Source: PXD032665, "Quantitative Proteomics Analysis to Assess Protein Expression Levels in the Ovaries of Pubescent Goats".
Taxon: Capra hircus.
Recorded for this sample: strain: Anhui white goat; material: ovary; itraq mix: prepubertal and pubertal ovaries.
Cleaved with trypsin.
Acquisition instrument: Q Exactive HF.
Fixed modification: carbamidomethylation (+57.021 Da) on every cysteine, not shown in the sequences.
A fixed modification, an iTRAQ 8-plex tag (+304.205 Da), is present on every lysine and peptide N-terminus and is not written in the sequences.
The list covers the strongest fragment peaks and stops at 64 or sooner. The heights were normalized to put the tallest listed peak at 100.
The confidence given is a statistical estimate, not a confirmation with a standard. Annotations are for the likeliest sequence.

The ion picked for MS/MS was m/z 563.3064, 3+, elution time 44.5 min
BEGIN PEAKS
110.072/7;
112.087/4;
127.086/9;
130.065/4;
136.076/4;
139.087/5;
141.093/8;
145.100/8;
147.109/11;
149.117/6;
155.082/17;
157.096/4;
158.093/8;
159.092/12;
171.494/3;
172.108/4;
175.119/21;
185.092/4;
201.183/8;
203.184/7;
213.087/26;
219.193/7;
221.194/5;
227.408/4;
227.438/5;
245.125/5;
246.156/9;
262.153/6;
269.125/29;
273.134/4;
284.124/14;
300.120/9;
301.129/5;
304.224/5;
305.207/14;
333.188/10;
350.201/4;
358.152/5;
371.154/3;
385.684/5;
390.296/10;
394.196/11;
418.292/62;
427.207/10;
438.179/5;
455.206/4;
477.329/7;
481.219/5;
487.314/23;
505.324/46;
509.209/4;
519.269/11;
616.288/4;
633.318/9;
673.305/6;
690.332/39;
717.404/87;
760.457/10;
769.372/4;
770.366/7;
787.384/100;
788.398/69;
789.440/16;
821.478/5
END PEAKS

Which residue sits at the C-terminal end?
R (arginine).

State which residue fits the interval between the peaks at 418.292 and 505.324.
The interval measures 87.032 and matches serine (S), residue mass 87.032.

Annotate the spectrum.
175.119: y1
262.153: y2
333.188: y3
519.269: y4
633.318: y5
690.332: y6
787.384: y7
394.196: y7(2+)
418.292: b1
505.324: b2
717.404: b4
158.093: y1-NH3
245.125: y2-NH3
616.288: y5-NH3
673.305: y6-NH3
769.372: y7-H2O
770.366: y7-NH3
385.684: y7-NH3(2+)
487.314: b2-H2O
390.296: a1
477.329: a2
127.086: internal PG-CO
155.082: internal PG
157.096: internal SP-CO
185.092: internal SP
213.087: internal PD
269.125: internal PGN
273.134: internal NW-CO
284.124: internal PDA
300.120: internal SPD
301.129: internal NW
358.152: internal GNW
371.154: internal SPDA
455.206: internal PGNW
112.087: imm(R-NH3)
159.092: imm(W)

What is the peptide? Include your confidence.
LSPDAIPGNWASR [99%]

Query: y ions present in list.
y1, y2, y3, y4, y5, y6 and y7.

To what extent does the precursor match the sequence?
Calculated m/z 563.3072 implies an error of -1.3 ppm.

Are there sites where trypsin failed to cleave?
None present.